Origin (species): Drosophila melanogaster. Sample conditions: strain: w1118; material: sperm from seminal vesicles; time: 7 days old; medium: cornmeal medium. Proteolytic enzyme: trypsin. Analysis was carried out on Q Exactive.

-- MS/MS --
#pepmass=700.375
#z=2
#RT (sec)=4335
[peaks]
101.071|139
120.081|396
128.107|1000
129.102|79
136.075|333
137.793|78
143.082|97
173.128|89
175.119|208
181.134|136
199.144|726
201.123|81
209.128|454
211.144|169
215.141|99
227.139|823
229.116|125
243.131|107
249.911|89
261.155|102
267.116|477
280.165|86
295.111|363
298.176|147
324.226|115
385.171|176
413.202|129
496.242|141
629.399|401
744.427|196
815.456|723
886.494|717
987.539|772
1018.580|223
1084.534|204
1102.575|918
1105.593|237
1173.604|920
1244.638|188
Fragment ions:
m/z 128.107: a1
m/z 143.082: int(AA)
m/z 175.119: y1
m/z 199.144: a2
m/z 201.123: int(DI-CO)
m/z 209.128: b2-H2O
m/z 227.139: b2
m/z 229.116: int(DI)
m/z 280.165: b3-H2O
m/z 298.176: b3
m/z 413.202: b4
m/z 496.242: b5-H2O
m/z 629.399: y5
m/z 744.427: y6
m/z 815.456: y7
m/z 886.494: y8
m/z 987.539: y9
m/z 1102.575: y10
m/z 1173.604: y11
m/z 1244.638: y12
Leading candidate: [Acetyl]-LAADTAADIEVLR 0.80
Precursor neutral mass: 1398.735 Da